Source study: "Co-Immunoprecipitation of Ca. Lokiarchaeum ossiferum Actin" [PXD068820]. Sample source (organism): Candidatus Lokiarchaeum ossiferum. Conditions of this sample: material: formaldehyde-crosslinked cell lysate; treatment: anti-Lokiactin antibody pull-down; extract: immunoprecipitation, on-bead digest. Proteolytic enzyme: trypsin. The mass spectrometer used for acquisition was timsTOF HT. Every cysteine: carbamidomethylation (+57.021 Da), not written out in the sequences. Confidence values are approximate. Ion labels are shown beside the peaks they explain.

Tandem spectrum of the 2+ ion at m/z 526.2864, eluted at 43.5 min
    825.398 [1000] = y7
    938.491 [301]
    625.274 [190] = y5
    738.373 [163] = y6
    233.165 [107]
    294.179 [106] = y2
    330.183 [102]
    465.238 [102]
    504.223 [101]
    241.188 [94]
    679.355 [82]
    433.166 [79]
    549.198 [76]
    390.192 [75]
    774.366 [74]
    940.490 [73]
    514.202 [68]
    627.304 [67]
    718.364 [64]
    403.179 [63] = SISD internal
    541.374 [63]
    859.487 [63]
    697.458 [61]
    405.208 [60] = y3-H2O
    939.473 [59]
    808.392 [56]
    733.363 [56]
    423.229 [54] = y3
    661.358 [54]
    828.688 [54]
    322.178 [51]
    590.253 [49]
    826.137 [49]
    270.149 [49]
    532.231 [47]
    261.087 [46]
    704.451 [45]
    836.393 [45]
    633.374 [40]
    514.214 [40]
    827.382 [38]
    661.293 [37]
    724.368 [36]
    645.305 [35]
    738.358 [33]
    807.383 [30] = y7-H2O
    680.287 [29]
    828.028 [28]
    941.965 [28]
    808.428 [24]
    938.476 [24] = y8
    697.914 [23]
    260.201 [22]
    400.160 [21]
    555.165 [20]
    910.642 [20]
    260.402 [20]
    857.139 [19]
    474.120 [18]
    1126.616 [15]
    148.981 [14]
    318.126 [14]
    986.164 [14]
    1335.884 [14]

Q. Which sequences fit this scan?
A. ILSISDEFK
ID confidence: confident, 99%
Close rivals: n/a

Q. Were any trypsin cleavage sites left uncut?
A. No site was missed.